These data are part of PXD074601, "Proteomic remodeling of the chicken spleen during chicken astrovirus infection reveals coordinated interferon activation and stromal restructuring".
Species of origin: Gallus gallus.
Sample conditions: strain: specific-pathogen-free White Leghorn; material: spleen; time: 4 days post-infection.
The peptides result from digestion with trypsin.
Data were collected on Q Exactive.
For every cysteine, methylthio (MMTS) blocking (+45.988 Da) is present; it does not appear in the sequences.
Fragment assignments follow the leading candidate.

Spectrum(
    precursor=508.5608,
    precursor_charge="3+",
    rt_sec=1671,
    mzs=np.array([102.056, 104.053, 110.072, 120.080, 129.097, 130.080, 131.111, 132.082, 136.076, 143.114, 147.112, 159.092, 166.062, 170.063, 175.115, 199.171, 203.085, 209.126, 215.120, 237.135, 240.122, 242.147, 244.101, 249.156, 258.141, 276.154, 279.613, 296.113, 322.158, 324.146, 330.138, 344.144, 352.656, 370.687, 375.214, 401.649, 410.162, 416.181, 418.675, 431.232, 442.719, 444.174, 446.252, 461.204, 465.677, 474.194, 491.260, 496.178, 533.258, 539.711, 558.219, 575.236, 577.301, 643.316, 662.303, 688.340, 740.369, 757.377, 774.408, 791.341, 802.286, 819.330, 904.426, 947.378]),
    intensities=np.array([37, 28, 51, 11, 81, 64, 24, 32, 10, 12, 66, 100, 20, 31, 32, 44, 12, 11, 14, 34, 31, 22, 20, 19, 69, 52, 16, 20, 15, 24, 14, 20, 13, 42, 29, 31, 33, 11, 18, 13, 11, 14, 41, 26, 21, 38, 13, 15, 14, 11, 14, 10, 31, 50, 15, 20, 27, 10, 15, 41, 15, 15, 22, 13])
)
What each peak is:
y1 147.11
y2 276.15
y4 446.25
y5 577.30
b2 324.15
b3 461.20
b4 575.24
b6 819.33
b6++ 410.16
b7 947.38
b7++ 474.19
b8++ 539.71
y2-H2O 258.14
y4-NH3++ 215.12
y6-NH3 688.34
b4-NH3 558.22
b4-NH3++ 279.61
b6-NH3 802.29
b6-NH3++ 401.65
b7-NH3++ 465.68
MA internal 203.09
HNED internal 496.18
immonium E 102.06
immonium M 104.05
immonium H 110.07
immonium W 159.09
Candidate sequences:
1) WHHNEDQMAVEK (0.99)
PTMs: none | Theoretical neutral mass: 1522.6623 Da | Error: -1.1 ppm